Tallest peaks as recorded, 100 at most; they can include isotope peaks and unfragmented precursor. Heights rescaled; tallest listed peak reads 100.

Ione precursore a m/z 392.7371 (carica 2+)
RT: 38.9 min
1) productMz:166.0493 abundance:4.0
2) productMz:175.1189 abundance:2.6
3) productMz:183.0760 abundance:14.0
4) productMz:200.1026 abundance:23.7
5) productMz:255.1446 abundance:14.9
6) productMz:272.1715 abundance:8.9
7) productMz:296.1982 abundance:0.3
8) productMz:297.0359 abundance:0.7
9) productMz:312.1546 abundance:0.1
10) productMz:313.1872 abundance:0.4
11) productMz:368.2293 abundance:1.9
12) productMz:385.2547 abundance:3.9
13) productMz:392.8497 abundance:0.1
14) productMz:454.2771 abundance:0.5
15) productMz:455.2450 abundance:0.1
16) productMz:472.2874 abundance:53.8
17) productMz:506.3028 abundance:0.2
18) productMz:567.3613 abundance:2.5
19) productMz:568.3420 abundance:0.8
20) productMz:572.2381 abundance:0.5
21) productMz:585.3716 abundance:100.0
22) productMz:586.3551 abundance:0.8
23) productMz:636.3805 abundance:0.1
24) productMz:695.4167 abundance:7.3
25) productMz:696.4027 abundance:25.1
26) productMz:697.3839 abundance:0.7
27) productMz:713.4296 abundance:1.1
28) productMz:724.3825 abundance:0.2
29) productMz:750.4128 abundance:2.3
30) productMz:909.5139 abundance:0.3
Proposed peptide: AQISLPR (confidence 99%)
Modified residues: none | Molecular formula: C34H61N11O10 | Precursor mass error: -0.8 ppm | Backbone bonds with an ion: 6 of 6 | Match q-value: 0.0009 | Protein match: Myeloperoxidase (MPO, P05164) | Residues: 695-701 | Organism: Homo sapiens | Order taken from the database: none
Annotated peaks: [(175.12, "y1"), (183.08, "b2-NH3"), (200.10, "b2"), (255.14, "y2-NH3"), (272.17, "y2"), (313.19, "b3"), (368.23, "y3-NH3"), (385.25, "y3"), (454.28, "y4-H2O"), (472.29, "y4"), (567.36, "y5-H2O"), (568.34, "y5-NH3"), (585.37, "y5"), (695.42, "y6-H2O"), (696.40, "y6-NH3"), (713.43, "y6")]

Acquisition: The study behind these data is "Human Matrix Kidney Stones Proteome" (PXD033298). Taxon: Homo sapiens. Conditions of this sample: material: kidney matrix stone; clinical group: nephrolithiasis; extract: guanidine HCl/EDTA protein extract, tryptic digest. The protein sample was treated with trypsin for digestion. Instrument of acquisition: Orbitrap Fusion.